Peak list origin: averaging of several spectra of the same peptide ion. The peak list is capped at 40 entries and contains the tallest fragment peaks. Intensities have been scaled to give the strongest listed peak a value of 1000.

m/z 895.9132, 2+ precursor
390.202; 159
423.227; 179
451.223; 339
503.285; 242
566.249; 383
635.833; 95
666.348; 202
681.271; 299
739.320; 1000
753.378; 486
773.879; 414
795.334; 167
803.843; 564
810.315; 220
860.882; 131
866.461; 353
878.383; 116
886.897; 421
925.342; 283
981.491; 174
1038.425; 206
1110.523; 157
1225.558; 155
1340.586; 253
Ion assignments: 390.202 = y(3) +TNR, 503.285 = y(4) +L, 666.348 = y(5) +Y, 753.378 = y(6) +S, 866.461 = y(7) +I, 981.491 = y(8) +D, 1110.523 = y(9) +E, 1225.558 = y(10) +D, 1340.586 = y(11) +D, 739.320 = y(12)++ +H, 803.843 = y(13)++ +E, 451.223 = b(4), 566.249 = b(5) +D, 681.271 = b(6) +D, 810.315 = b(7) +E, 925.342 = b(8) +D, 1038.425 = b(9) +I, 795.334 = y(13)-NH3++, 423.227 = a(4), 886.897 = parent-H2O++
First choice: ALEHDDEDISYLTNR (firm)
Mods: none
Monoisotopic mass: 1789.8119 Da
Intensity explained: 89%
Bonds covered: 11 of 14
Stretches of unproven order: A1-L2, T13-R15

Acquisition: Sample source (organism): Zea mays. Spectra were acquired by CID fragmentation.